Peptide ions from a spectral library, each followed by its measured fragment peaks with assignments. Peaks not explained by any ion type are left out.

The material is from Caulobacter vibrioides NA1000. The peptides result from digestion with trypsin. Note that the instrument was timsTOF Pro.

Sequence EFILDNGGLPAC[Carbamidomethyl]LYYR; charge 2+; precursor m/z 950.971
277.1154 9 b2
485.2774 14 b4-H2O
614.3239 10 y4
618.3130 9 b5
715.3263 9 b6-NH3
732.3578 9 b6
774.3534 7 y5
789.3822 13 b7
829.3877 12 b8-NH3
845.3964 12 y6
942.4528 100 y7
959.4871 19 b9
1169.5815 7 y10
1170.5784 9 y10 isotope
1398.6439 16 y12
Chance of being right: 99%

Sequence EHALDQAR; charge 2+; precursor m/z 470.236
249.0960 9 b2-H2O
267.1078 14 b2
300.1577 1 ALD internal
320.1356 9 b3-H2O
322.1904 2 HAL internal
338.1470 8 b3
356.2033 3 y3-H2O
357.1875 5 y3-NH3
374.2147 16 y3
396.7130 1 y7-H2O++
433.2181 3 b4-H2O
489.2419 22 y4
548.2488 5 b5-H2O
566.2603 2 b5
602.3262 34 y5
673.3625 100 y6
810.4221 28 y7
939.4597 9 p
Chance of being right: 99%